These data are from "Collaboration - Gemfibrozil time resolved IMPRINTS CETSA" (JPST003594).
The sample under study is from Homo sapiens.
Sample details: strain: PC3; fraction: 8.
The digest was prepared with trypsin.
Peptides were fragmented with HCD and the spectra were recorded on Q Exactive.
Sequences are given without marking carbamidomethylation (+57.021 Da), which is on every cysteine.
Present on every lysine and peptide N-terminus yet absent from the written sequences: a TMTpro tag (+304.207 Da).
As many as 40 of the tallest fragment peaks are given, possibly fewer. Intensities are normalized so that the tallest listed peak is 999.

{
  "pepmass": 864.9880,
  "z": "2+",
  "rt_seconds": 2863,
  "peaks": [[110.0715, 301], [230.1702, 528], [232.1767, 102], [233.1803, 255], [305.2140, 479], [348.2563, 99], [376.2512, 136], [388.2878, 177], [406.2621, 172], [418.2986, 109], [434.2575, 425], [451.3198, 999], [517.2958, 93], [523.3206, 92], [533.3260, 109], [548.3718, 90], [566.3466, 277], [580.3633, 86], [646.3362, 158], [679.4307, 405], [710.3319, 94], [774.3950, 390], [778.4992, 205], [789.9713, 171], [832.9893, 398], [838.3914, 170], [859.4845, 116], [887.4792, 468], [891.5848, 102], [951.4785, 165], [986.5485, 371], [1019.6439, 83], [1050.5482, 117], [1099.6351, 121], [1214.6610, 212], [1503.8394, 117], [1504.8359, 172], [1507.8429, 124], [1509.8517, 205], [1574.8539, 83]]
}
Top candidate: EM[Oxidation]EQLVLDK [high, 99%]
Modified residues: oxidation on M2; Molecular formula: C63[13C]14H131N13[15N]4O24S; Calculated mass: 1727.9625 Da; Precursor error: -0.6 ppm; Backbone bonds with an ion: 7 of 8; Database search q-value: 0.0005; Measured neutral mass: 1727.961 Da; Order taken from the database: M2-E3
Annotation: 451.32 is y1+, 305.21 is tag ion, 887.48 is b5-CH4SO+, 434.26 is b1+, 679.43 is y3+, 832.99 is p-CH4SO++, 774.40 is b4-CH4SO+, 986.55 is b6-CH4SO+, 566.35 is y2+, 1214.66 is b8-CH4SO+, 778.50 is y4+, 406.26 is a1+, 838.39 is b4+, 951.48 is b5+, 646.34 is b3-CH4SO+, 1099.64 is b7-CH4SO+, 1050.55 is b6+, 891.58 is y5+, 710.33 is b3+, 517.30 is b2-CH4SO+, 1019.64 is y6+